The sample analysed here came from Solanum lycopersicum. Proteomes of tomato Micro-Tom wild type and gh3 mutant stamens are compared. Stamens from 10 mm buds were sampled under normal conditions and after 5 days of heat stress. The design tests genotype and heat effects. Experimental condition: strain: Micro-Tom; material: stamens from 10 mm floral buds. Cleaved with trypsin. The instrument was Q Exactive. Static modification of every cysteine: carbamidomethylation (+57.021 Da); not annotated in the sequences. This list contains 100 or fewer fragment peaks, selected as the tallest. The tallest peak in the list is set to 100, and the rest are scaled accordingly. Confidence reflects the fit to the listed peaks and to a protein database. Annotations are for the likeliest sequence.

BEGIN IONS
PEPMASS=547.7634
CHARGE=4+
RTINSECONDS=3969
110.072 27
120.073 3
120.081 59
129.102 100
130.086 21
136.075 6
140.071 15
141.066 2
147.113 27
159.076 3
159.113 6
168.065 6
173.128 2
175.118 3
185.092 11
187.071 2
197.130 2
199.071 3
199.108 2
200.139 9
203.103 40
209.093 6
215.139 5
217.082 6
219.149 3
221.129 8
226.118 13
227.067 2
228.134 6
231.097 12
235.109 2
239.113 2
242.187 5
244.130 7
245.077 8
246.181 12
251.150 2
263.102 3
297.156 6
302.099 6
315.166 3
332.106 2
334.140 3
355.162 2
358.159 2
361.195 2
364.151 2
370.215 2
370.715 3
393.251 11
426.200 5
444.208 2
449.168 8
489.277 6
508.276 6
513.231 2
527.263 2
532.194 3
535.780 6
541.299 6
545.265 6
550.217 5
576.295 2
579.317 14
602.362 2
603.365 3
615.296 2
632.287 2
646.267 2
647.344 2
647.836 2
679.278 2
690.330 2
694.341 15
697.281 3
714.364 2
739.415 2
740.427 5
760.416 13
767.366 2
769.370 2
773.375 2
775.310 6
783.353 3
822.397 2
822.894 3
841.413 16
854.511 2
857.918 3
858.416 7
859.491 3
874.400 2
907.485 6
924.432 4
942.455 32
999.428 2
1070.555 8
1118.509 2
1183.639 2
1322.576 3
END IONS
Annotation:
120.081	immonium F
129.102	y1-H2O
130.086	y1-NH3
141.066	internal AS-H2O
147.113	y1
159.076	internal AS
187.071	internal DA
197.130	y3^2+
199.071	internal SE-H2O
200.139	internal KA
203.103	a2
217.082	internal SE
227.067	internal ED-H2O
231.097	b2
235.109	internal FD-CO
242.187	internal LK
244.130	internal DK
245.077	internal ED
246.181	y2
263.102	internal FD
302.099	internal DAD
315.166	internal DKA
334.140	internal FDA
358.159	internal DEL
364.151	internal TFD
393.251	y3
444.208	internal EDKA
449.168	internal FDAD
508.276	y4
527.263	y9-NH3^2+
535.780	y9^2+
545.265	b5
579.317	y5
632.287	b6
647.836	y11-H2O^2+
694.341	y6
714.364	y12^2+
822.397	y14^2+
822.894	y14^2+ isotope
841.413	y7
857.918	y15^2+
924.432	y8-H2O
942.455	y8
1070.555	y9
1183.639	y10
Hits: {"TEDKASEDELKTFDADFVK": "near certain, 99%"}
Formula: C95H146N22O37
Error: +1.2 ppm
Share of listed intensity explained: 66%
Bonds covered: 15 of 18
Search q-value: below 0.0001